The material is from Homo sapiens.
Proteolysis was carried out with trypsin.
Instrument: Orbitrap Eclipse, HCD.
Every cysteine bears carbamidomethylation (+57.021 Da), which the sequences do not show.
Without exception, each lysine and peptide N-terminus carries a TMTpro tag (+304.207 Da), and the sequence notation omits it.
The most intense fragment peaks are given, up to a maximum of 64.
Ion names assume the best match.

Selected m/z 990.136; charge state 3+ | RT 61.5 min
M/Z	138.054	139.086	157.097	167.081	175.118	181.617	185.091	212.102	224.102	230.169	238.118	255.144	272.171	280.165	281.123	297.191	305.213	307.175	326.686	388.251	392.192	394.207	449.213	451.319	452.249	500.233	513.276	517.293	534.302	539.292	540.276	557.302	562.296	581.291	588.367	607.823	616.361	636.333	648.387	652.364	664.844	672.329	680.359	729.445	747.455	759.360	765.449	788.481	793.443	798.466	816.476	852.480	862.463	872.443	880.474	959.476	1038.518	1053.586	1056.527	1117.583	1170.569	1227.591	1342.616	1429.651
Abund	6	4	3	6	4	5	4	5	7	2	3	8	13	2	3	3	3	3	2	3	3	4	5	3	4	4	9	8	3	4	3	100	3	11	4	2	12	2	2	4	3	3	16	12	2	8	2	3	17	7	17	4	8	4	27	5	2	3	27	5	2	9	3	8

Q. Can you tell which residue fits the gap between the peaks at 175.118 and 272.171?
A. The gap is 97.053, which matches proline (P), residue mass 97.053.

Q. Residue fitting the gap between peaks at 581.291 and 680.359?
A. For a gap of 99.068, the match is valine (V), with residue mass 99.068.

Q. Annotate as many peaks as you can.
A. 157.097 (SP-CO internal), 167.081 (SP-H2O internal), 175.118 (y1), 185.091 (SP internal), 212.102 (NP internal), 255.144 (y2-NH3), 272.171 (y2), 305.213 (intact tag), 452.249 (b1), 500.233 (PSLSD internal), 517.293 (b2-CH4SO), 539.292 (y5-H2O), 540.276 (y5-NH3), 557.302 (y5), 581.291 (b2), 616.361 (b3-CH4SO), 652.364 (a3), 672.329 (y6), 680.359 (b3), 729.445 (b4-CH4SO), 759.360 (y7), 765.449 (a4), 793.443 (b4), 816.476 (b5-CH4SO), 852.480 (a5), 862.463 (b5-H2O), 872.443 (y8), 880.474 (b5), 959.476 (y9), 1038.518 (y10-H2O), 1056.527 (y10), 1117.583 (b8-H3PO4), 1170.569 (y11), 1227.591 (y12), 1342.616 (y13), 1429.651 (y14)

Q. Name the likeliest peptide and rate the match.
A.
  M[Oxidation]EVLSPAS[Phospho]PGGLSDGNPSLSDPSTPR (prob. 0.95)

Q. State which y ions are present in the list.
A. y1, y2, y5, y6, y7, y8, y9, y10, y11, y12, y13 and y14.

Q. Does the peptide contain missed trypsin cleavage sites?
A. No missed cleavages.

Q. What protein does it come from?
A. Myb/SANT-like DNA-binding domain-containing protein 2 (MSANTD2, Q6P1R3), residues 20 to 45.

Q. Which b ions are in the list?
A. b1, b2, b3, b4 and b5.